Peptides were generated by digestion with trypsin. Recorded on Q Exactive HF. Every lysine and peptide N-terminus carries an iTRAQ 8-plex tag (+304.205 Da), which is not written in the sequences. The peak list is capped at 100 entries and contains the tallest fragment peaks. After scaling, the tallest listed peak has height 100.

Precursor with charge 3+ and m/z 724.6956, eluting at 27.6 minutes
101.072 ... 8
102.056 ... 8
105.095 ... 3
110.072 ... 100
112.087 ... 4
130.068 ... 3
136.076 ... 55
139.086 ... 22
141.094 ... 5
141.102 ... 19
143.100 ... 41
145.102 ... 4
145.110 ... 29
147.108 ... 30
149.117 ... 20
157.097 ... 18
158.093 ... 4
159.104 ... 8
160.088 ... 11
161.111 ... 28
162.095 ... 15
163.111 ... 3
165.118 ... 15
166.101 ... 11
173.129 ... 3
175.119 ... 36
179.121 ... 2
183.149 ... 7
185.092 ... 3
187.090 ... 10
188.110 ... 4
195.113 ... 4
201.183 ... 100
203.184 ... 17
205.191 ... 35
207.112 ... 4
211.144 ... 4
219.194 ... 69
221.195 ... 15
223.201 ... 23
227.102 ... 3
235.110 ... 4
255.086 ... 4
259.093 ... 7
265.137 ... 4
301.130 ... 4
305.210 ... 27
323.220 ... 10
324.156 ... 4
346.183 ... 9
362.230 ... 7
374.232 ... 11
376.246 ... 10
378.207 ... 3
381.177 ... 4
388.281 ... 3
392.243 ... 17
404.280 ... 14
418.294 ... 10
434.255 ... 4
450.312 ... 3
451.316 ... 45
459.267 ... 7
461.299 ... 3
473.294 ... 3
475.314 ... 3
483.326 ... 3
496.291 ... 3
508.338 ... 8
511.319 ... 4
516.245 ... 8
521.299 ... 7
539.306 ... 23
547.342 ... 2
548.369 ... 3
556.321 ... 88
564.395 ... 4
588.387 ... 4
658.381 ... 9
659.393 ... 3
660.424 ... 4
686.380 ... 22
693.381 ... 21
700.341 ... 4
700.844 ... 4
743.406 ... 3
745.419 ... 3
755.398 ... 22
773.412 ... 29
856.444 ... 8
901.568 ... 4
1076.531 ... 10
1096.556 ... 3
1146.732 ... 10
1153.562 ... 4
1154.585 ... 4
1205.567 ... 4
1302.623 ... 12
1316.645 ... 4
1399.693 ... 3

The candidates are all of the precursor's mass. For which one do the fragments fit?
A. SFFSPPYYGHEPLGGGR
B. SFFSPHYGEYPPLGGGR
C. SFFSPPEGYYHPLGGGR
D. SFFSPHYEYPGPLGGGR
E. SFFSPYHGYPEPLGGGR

C, i.e. SFFSPPEGYYHPLGGGR. In terms of matched b and y ions, the counts are 12 for A, 11 for B, 16 for C, 11 for D and 11 for E.

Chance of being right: 99%
Fragment matches:
E immonium: 102.056
H immonium: 110.072
R-NH3 immonium: 112.087
Y immonium: 136.076
y1-NH3: 158.093
y1: 175.119
cleaved tag: 305.210
internal-PPE: 324.156
y4: 346.183
internal-PPEG: 381.177
b1: 392.243
y5: 459.267
a2: 511.319
b2-H2O: 521.299
b2: 539.306
y6: 556.321
a3: 658.381
b3: 686.380
y7: 693.381
y13++: 700.341
y13++ 13C: 700.844
a4: 745.419
b4-H2O: 755.398
b4: 773.412
y8: 856.444
y10: 1076.531
b7: 1096.556
y11: 1205.567
y12: 1302.623
b9: 1316.645